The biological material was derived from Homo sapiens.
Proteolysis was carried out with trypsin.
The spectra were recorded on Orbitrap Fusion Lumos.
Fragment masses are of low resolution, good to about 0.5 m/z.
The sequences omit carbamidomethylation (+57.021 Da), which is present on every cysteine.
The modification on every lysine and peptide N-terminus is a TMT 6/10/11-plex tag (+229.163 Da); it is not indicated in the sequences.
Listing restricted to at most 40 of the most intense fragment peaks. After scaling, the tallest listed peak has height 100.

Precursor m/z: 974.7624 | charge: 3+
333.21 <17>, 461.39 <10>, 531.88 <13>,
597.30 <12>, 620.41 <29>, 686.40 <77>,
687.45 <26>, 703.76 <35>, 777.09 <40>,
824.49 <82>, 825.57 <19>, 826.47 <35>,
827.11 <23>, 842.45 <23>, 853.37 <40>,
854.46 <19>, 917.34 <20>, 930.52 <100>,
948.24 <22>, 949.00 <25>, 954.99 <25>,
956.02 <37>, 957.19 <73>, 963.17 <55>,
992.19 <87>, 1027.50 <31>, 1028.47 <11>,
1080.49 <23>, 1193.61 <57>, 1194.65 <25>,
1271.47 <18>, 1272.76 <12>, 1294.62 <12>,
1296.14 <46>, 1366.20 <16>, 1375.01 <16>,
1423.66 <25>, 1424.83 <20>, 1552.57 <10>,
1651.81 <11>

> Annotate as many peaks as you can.
b(16)²⁺	992.19
y(6)	686.40
b(9)	1193.61
y(7)	853.37
b(12)²⁺	777.09
b(13)²⁺	826.47
y(9)	1027.50
b(4)	620.41
y(6) M+1	687.45
b(11)	1423.66
b(9) M+1	1194.65
b(8)	1080.49
y(8)-H3PO4	842.45
b(15)²⁺	948.24
b(11) M+1	1424.83
y(7) M+1	854.46
y(11)	1271.47
y(3)	333.21
b(23)²⁺	1375.01
b(10)	1294.62
b(9)²⁺	597.30
y(9) M+1	1028.47
b(13)	1651.81
y(4)	461.39

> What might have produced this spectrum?
1. ESSSPESFITEEVDESSS(+79.97)PQQGTR (confidence 90%)
2. ESSSPESFITEEVDESS(+79.97)SPQQGTR (confidence 5%)
The peaks do not settle the modification site.

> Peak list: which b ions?
b4, b8, b9, b10, b11, b12, b13, b15, b16 and b23.